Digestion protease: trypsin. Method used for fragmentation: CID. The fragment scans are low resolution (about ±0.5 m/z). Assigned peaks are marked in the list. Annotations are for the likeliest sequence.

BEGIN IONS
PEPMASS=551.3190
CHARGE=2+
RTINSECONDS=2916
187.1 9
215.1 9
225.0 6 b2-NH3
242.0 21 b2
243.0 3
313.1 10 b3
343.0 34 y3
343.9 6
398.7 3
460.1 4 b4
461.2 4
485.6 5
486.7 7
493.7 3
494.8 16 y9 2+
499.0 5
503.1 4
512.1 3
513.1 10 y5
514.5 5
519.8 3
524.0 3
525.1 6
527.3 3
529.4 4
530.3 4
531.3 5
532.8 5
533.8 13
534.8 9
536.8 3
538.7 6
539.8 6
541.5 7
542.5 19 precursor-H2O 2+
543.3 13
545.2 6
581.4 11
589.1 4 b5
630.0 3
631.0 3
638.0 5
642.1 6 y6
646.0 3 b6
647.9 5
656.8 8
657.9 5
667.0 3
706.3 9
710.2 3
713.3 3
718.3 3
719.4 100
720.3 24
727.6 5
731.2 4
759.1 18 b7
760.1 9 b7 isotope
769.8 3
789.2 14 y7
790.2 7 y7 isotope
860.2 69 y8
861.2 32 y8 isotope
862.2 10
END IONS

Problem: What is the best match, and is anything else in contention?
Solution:
#1 IQAFEGIPVK (confidence 99%)

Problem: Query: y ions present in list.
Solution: y3, y5, y6, y7, y8 and y9.

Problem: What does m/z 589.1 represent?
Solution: m/z 589.1 is labelled b5, which refers to the first 5 residues (IQAFE), charge 1+.

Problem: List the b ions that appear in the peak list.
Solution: b2, b3, b4, b5, b6 and b7.